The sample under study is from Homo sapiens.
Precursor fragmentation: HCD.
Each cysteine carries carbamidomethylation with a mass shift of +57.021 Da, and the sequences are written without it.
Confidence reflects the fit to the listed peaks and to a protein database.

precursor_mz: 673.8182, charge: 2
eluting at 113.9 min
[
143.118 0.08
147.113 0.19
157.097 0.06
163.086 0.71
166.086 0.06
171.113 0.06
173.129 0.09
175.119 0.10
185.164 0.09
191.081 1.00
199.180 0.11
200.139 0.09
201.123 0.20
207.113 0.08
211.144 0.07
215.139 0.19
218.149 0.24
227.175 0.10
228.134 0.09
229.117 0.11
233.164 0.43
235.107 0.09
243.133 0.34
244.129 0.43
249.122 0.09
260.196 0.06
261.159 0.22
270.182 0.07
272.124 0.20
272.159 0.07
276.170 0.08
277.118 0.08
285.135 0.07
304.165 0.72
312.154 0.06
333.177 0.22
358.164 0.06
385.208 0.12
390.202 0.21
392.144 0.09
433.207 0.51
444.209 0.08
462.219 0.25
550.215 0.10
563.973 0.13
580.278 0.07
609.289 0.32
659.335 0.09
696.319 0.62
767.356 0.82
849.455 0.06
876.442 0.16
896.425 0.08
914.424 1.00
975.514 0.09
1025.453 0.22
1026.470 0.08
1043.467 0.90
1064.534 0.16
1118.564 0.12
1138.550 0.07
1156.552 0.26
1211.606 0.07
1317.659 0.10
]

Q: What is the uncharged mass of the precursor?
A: From (m/z − 1.00728) × 2 we get 1345.622 Da.

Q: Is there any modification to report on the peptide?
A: Yes, list carbamylation on the N-terminus.

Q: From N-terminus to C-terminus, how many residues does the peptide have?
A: 11 residues.

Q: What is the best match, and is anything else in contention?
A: [Carbamyl]-FIEFASFEDAK - high

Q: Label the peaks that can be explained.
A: 191.081 is b1 | 914.424 is y8 | 1043.467 is y9 | 767.356 is y7 | 304.165 is b2 | 163.086 is a1 | 696.319 is y6 | 433.207 is b3 | 243.133 is internal-IE | 609.289 is y5 | 1156.552 is y10 | 462.219 is y4 | 218.149 is y2 | 333.177 is y3 | 1025.453 is y9-H2O | 390.202 is internal-IEF | 201.123 is y2-NH3 | 147.113 is y1 | 215.139 is internal-IE-CO | 235.107 is internal-SF | 200.139 is y2-H2O | 249.122 is internal-EF-CO | 392.144 is internal-FED | 444.209 is y4-H2O | 277.118 is internal-EF | 276.170 is a2 | 207.113 is internal-SF-CO | 580.278 is b4 | 1138.550 is y10-H2O

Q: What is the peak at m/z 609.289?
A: The peak at m/z 609.289 is assigned to y5, which represents the last 5 residues (FEDAK), charge 1+.

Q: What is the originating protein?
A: Nucleolin (NCL, P19338), residues 527 to 537.